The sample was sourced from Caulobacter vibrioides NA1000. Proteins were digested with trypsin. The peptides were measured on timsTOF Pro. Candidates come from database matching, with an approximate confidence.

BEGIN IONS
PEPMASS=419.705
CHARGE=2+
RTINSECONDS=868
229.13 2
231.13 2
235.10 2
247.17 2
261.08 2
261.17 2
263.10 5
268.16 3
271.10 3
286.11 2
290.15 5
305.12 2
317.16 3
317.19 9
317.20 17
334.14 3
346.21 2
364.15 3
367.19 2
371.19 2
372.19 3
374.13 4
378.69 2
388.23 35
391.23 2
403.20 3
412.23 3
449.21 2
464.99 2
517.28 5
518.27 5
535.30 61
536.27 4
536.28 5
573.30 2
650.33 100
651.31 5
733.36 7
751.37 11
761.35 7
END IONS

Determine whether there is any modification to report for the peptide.
No, nothing to report.

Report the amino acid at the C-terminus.
Arginine (R).

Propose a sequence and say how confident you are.
STDFAAAR
Match confidence: 0.99

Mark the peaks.
229.13  y2-NH3
268.16  y5^2
290.15  int(FAA)
317.19  y3
334.14  int(DFA)
364.15  int(TDF)
367.19  y7-H2O^2
388.23  y4
518.27  y5-NH3
535.30  y5
650.33  y6
733.36  y7-H2O
751.37  y7

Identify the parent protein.
Protein-L-isoaspartate O-methyltransferase (CCNA_01378, A0A0H3C774), residues 2 to 9.

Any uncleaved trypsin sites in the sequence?
Zero missed sites.